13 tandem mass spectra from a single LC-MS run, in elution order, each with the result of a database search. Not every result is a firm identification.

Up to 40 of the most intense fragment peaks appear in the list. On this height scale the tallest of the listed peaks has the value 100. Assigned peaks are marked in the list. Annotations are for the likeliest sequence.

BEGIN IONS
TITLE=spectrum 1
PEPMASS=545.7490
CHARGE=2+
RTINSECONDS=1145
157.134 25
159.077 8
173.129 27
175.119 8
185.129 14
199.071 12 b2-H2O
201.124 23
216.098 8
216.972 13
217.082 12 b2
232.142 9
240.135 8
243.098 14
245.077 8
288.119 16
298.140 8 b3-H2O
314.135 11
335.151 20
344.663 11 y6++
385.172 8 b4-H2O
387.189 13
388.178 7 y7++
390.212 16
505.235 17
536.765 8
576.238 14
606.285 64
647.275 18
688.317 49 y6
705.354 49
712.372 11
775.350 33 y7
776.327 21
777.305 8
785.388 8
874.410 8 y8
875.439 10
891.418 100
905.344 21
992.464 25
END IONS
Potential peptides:
- ESVSPDEAEK, 90%

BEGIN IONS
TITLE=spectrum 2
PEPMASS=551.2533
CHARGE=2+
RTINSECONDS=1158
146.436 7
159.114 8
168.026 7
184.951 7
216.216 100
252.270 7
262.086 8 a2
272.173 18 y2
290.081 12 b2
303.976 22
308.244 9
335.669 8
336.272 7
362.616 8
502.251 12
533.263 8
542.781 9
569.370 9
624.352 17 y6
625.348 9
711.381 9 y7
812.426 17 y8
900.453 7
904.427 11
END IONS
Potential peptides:
- C(cam)ETSPPASPR, 90%

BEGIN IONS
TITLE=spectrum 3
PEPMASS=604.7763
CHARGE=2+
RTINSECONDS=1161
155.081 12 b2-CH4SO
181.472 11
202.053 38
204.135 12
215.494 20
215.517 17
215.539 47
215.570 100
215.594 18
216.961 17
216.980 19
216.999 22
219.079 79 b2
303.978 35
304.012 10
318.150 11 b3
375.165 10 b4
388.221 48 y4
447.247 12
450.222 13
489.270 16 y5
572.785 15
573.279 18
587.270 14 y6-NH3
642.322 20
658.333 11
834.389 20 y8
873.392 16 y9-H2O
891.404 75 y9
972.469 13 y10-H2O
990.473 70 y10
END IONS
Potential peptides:
- AM(ox)VGTEDTPGSK, 90%

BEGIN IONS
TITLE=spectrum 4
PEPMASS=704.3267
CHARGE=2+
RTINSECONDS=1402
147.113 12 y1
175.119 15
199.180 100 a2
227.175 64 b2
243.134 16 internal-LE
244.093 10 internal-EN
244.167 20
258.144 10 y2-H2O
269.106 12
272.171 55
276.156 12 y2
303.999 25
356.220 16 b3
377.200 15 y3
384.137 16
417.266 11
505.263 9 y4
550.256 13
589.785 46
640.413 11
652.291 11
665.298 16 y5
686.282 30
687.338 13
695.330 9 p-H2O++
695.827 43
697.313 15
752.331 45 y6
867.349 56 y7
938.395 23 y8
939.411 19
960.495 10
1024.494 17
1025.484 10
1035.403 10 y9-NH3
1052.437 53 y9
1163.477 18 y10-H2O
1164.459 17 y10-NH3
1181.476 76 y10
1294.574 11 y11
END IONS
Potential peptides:
- ILENADSC(cam)QTEK, 99%

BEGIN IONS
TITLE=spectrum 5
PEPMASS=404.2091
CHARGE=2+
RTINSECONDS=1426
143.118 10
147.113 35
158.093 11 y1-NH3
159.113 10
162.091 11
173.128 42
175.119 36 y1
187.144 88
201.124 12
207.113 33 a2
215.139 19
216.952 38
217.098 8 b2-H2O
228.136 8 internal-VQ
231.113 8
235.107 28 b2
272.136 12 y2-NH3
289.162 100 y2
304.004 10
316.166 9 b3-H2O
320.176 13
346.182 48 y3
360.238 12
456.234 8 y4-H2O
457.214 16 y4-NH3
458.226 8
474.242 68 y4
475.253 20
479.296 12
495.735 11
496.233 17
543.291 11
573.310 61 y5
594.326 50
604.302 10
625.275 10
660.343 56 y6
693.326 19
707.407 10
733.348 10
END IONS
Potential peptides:
- FSVQGNR, 99%

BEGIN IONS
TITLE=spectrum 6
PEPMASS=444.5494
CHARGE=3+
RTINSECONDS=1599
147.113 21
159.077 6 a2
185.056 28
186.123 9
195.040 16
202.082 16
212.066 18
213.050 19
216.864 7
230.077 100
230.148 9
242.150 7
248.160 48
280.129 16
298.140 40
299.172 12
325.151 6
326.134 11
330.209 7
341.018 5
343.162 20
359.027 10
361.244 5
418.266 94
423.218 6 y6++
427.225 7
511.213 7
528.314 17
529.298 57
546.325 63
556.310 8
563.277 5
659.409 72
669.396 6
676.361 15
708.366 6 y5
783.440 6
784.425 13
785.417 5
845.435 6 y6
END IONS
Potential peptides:
- GENSVHEIQYR, 60%

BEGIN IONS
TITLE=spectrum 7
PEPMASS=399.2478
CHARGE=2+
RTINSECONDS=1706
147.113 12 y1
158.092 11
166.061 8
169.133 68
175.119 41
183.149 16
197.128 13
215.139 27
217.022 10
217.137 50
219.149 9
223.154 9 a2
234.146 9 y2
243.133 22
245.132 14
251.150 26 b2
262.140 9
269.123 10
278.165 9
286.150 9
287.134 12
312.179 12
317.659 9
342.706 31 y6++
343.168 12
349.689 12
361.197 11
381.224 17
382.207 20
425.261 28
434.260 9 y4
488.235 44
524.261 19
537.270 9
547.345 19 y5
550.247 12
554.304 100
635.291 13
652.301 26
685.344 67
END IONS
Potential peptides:
- LHITVSK, 90%

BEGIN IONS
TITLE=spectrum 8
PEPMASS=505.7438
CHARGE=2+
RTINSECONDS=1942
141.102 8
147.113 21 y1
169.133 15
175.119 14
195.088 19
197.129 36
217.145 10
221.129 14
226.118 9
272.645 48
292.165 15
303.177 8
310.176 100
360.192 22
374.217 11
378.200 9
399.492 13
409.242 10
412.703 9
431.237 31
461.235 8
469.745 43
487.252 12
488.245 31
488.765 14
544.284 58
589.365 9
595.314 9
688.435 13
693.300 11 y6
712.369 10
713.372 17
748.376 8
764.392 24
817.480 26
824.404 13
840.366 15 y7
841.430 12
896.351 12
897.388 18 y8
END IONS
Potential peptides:
- LGFSETDNK, 90%

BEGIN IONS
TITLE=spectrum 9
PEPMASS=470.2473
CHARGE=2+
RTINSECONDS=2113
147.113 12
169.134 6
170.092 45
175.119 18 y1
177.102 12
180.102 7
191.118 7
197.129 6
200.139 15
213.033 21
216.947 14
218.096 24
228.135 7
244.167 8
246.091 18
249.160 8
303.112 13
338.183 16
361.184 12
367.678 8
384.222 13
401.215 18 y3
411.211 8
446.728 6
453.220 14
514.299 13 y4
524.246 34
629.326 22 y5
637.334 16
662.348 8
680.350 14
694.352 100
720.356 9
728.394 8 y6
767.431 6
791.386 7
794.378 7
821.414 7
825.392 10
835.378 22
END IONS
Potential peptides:
- NPVDLPER, 90%
Apparently also in the isolation window: NMGLYGER [z=2] - 246.091: b2, 303.112: b3, 361.184: y3, 524.246: y4, 637.334: y5, 694.352: y6, 825.392: y7

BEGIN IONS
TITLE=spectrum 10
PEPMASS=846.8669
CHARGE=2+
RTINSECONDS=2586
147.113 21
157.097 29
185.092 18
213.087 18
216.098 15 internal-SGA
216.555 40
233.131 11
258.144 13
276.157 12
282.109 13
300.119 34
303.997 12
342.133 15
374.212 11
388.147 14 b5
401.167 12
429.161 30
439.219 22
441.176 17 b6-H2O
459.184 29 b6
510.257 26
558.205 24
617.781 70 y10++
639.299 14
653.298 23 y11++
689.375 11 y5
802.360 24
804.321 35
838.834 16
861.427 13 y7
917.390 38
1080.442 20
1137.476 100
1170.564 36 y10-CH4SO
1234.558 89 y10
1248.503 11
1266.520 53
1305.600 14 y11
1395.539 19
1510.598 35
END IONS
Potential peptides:
- GDSGAAPEM(ox)GDQLC(cam)LR, 90%
Apparently also in the isolation window: SPDEEGYDYEAYEK [z=2] - 147.113: y1, 185.092: b2, 276.157: y2, 300.119: b3, 429.161: b4, 439.219: y3, 510.257: y4, 558.205: b5, 639.299: y5, 802.360: y6, 917.390: y7, 1137.476: y9, 1266.520: y10, 1510.598: y12

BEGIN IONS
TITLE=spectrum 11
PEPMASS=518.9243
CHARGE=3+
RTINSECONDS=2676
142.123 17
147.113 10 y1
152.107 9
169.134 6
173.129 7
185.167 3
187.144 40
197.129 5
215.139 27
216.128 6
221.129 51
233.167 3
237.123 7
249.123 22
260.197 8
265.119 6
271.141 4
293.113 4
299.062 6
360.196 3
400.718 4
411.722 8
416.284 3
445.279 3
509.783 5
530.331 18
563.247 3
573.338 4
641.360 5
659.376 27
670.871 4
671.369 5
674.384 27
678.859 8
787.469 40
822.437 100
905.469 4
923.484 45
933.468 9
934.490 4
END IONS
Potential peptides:
- HGGPNQDLTVLEM(ox)K, 45%
Apparently also in the isolation window: TFITQQGIK [z=2] - 249.123: b2, 260.197: y2, 445.279: y4, 573.338: y5, 674.384: y6, 787.469: y7

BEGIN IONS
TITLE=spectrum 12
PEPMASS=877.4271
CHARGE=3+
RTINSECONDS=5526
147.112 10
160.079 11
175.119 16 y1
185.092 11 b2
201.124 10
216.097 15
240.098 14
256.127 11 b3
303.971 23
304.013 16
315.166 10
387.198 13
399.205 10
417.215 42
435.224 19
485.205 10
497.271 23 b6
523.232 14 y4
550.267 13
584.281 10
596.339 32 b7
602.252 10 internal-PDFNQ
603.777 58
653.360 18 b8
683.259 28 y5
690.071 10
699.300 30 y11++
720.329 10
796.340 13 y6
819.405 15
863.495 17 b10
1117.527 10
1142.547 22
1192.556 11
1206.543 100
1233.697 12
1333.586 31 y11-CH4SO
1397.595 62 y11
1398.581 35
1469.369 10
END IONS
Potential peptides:
- SPAVAAVGPIEQLPDFNQIC(cam)SNM(ox)R, 90%

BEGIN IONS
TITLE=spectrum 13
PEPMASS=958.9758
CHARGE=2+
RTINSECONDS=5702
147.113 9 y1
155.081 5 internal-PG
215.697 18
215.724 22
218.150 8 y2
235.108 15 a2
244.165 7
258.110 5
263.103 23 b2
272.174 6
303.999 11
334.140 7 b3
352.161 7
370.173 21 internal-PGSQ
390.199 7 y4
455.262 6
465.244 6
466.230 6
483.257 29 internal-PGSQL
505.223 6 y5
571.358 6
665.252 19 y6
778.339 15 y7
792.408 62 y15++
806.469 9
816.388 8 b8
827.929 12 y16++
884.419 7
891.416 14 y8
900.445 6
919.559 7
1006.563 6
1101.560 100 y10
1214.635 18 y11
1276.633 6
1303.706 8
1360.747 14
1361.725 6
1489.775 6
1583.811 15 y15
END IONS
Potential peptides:
- DFAPGSQLPILLC(cam)DGDAK, 99%

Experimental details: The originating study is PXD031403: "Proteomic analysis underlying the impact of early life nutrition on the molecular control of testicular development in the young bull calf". Sampled organism(s): Bos taurus. Holstein bull calves were fed a high or moderate plane of nutrition for the first 12 weeks of life. Testes parenchyma proteomes were compared to see how early life nutrition affects testicular development. The sample: material: testes parenchyma. Protein cleavage by trypsin. Peptides were fragmented with HCD and the spectra were recorded on Q Exactive.